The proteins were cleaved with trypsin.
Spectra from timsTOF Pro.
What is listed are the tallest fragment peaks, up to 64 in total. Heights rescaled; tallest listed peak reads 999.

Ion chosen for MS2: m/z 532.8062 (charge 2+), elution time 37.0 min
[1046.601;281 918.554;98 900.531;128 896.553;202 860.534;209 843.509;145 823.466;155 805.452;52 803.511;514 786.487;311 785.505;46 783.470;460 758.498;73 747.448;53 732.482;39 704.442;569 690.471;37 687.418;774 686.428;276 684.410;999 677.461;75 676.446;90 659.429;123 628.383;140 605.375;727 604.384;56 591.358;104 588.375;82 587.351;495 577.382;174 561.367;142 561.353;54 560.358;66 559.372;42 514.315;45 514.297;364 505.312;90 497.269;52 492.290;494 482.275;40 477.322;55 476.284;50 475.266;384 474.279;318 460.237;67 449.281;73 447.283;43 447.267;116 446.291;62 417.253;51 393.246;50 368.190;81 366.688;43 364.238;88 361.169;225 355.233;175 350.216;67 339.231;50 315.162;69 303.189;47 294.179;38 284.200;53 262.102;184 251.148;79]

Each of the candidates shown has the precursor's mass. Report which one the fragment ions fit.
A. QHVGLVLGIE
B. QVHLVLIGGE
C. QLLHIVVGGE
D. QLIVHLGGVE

C: QLLHIVVGGE. Matching the b and y ions to the spectrum gives 1 for A, 4 for B, 11 for C and 5 for D.

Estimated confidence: 99%
Peaks accounted for: {"251.148": "LH internal", "262.102": "y3", "303.189": "b5²⁺", "350.216": "HIV internal", "355.233": "b3", "361.169": "y4", "460.237": "y5", "474.279": "b4-H2O", "475.266": "b4-NH3", "492.290": "b4", "577.382": "a5", "605.375": "b5", "676.446": "a6", "686.428": "b6-H2O", "687.418": "b6-NH3", "704.442": "b6", "785.505": "b7-H2O", "786.487": "b7-NH3", "803.511": "b7", "805.452": "y8-H2O", "823.466": "y8", "843.509": "b8-NH3", "860.534": "b8", "900.531": "b9-NH3"}